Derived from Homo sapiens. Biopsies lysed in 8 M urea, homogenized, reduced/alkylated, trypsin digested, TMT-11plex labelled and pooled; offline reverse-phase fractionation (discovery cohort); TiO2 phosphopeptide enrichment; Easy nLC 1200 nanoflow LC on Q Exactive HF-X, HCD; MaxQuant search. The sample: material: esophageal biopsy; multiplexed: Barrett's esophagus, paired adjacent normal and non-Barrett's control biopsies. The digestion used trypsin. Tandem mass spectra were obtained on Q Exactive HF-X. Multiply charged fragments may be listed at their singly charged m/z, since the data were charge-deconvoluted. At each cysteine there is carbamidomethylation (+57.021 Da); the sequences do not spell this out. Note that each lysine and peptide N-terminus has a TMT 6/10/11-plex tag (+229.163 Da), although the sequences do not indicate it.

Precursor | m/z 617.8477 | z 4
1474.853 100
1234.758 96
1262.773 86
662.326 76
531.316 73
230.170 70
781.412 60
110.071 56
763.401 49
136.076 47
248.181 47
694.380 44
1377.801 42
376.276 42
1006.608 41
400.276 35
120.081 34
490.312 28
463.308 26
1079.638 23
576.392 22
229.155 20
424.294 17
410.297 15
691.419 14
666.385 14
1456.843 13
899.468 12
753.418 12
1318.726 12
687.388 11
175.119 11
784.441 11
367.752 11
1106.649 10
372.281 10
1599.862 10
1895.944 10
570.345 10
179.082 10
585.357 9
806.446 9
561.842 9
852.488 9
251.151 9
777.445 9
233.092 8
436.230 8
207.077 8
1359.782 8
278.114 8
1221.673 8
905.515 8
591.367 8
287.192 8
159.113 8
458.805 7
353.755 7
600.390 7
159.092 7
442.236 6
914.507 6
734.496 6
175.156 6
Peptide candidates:
1. GLMYSVNPN[Deamidated]KVDDLSK (low, 55%)
2. GLMYSVN[Deamidated]PNKVDDLSK (low, 45%)
Too few site-determining ions to place the modification firmly.
Neutral mass: 2467.362 Da
Explained peaks under the best match:
1474.853 100 "y9"
1234.758 96 "n/a"
1262.773 86 "y7"
662.326 76 "n/a"
531.316 73 "b3"
230.170 70 "cleaved tag"
781.412 60 "b5"
110.071 56 "n/a"
763.401 49 "b5-H2O"
136.076 47 "immonium Y"
248.181 47 "n/a"
694.380 44 "b4"
1377.801 42 "y8"
376.276 42 "y1"
1006.608 41 "n/a"
400.276 35 "b2"
120.081 34 "n/a"
490.312 28 "n/a"
463.308 26 "y2"
1079.638 23 "n/a"
576.392 22 "y3"
229.155 20 "n/a"
424.294 17 "n/a"
410.297 15 "n/a"
691.419 14 "y4"
666.385 14 "a4"
1456.843 13 "y9-H2O"
899.468 12 "internal PN[Deamidated]KVDD"
753.418 12 "a5"
1318.726 12 "n/a"
687.388 11 "internal N[Deamidated]KVD"
175.119 11 "n/a"
784.441 11 "internal PN[Deamidated]KVD"
367.752 11 "n/a"
1106.649 10 "n/a"
372.281 10 "a2"
1599.862 10 "n/a"
1895.944 10 "n/a"
570.345 10 "internal PN[Deamidated]K"
179.082 10 "n/a"
585.357 9 "n/a"
806.446 9 "y5"
561.842 9 "n/a"
852.488 9 "n/a"
251.151 9 "n/a"
777.445 9 "n/a"
233.092 8 "n/a"
436.230 8 "n/a"
207.077 8 "n/a"
1359.782 8 "y8-H2O"
278.114 8 "n/a"
1221.673 8 "n/a"
905.515 8 "y6"
591.367 8 "n/a"
287.192 8 "b1"
159.113 8 "n/a"
458.805 7 "n/a"
353.755 7 "n/a"
600.390 7 "n/a"
159.092 7 "n/a"
442.236 6 "n/a"
914.507 6 "n/a"
734.496 6 "n/a"
175.156 6 "n/a"